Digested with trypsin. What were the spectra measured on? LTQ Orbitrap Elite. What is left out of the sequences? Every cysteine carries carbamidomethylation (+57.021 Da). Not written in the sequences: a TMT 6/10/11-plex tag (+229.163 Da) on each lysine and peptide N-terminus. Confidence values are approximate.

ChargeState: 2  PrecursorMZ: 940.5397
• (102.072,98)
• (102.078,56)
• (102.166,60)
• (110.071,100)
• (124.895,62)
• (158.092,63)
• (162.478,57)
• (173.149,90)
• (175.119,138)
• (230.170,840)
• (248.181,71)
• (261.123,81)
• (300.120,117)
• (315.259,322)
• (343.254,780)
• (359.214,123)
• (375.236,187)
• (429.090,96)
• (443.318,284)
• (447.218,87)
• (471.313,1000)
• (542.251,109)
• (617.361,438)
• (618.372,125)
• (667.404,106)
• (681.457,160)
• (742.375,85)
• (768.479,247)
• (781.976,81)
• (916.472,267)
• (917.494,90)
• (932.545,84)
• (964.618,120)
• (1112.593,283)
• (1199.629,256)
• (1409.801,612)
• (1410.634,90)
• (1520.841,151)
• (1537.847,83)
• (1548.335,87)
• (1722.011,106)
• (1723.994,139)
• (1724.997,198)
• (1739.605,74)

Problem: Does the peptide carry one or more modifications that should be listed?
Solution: No, there is none to report.

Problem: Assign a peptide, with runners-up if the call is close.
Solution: LQPLSPVPSDIEISR (firm, 99%)

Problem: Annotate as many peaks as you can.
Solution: y1-NH3+ at 158.092, y1+ at 175.119, whole tag at 230.170, PSD internal at 300.120, a1+ at 315.259, b1+ at 343.254, y3+ at 375.236, a2+ at 443.318, b2+ at 471.313, y5+ at 617.361, b4+ at 681.457, b5+ at 768.479, y8+ at 916.472, y10+ at 1112.593, y11+ at 1199.629

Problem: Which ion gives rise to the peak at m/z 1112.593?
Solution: For m/z 1112.593, the assignment is y10+: the last 10 residues (PVPSDIEISR), charge 1+.

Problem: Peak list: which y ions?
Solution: y1, y3, y5, y8, y10 and y11.

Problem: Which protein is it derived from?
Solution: Monofunctional C1-tetrahydrofolate synthase, mitochondrial (Mthfd1l, B2GUZ3), residues 352 to 366.

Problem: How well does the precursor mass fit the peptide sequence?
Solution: From the calculated m/z, 940.5382, an error of +1.6 ppm follows.